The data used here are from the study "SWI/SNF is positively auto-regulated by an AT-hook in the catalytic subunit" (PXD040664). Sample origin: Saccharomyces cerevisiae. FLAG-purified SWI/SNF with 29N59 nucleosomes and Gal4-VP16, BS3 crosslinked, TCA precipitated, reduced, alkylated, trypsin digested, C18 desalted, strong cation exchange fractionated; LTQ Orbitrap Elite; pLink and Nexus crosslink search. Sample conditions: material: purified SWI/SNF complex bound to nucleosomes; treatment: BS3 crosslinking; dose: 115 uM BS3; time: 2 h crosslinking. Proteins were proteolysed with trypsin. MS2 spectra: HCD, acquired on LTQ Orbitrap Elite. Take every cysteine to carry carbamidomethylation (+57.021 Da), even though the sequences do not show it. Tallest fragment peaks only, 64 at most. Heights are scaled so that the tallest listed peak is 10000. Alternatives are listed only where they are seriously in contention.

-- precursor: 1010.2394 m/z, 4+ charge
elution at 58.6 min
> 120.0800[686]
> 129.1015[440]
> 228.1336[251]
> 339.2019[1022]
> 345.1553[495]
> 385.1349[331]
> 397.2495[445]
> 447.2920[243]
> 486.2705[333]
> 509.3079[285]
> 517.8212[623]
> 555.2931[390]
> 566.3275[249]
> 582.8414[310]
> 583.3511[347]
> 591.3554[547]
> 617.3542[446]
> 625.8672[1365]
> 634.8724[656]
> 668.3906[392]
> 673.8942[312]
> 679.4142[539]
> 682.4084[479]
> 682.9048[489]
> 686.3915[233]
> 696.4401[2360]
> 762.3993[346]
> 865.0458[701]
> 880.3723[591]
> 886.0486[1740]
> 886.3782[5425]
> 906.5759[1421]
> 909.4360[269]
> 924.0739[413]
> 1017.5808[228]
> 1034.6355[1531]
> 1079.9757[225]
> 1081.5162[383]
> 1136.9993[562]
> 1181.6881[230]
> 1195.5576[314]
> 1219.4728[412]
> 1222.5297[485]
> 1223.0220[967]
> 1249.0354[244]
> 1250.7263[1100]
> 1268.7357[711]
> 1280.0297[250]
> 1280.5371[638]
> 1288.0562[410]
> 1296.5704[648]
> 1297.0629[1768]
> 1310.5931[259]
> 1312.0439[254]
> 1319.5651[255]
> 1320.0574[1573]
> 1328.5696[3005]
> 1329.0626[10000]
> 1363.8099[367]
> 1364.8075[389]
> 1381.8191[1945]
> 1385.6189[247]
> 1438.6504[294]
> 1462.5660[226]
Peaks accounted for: imm(F) (120.0800), y(1)-18 (129.1015), internal LN (228.1336), b(3)-17 (339.2019), internal PN(+0.98)GD (385.1349), b(7)^2 (397.2495), y(4) (447.2920), internal PLQF (486.2705), b(9)-17^2 (509.3079), b(9)^2 (517.8212), b(5)-17 (566.3275), b(10)-17^2 (582.8414), b(5) (583.3511), b(10)^2 (591.3554), b(11)-18^2 (625.8672), b(11)^2 (634.8724), b(6)-17 (679.4142), b(12)-18^2 (682.4084), b(12)-17^2 (682.9048), internal PLQFSL (686.3915), b(6) (696.4401), y(7) (762.3993), y(25)^3 (886.3782), b(8) (906.5759), y(8) (909.4360), y(26)^3 (924.0739), b(9) (1034.6355), y(20)^2 (1079.9757), y(10) (1081.5162), y(21)^2 (1136.9993), y(11) (1195.5576), y(23)^2 (1223.0220), b(11)-18 (1250.7263), b(11) (1268.7357), y(24)^2 (1280.5371), y(25)-64^2 (1297.0629), y(12) (1310.5931), y(25)-18^2 (1320.0574), y(25)^2 (1329.0626), b(12)-18 (1363.8099), b(12)-17 (1364.8075), b(12) (1381.8191), y(13) (1438.6504)
What it could be:
* KLNLNLPLQFSLPN(+0.98)GDNSTTTNTDQN(+0.98)NATM(+15.99)GEETAKK (75%)
* KLNLNLPLQFSLPN(+0.98)GDNSTTTNTDQNN(+0.98)ATM(+15.99)GEETAKK (10%)
The site of the modification is ambiguous.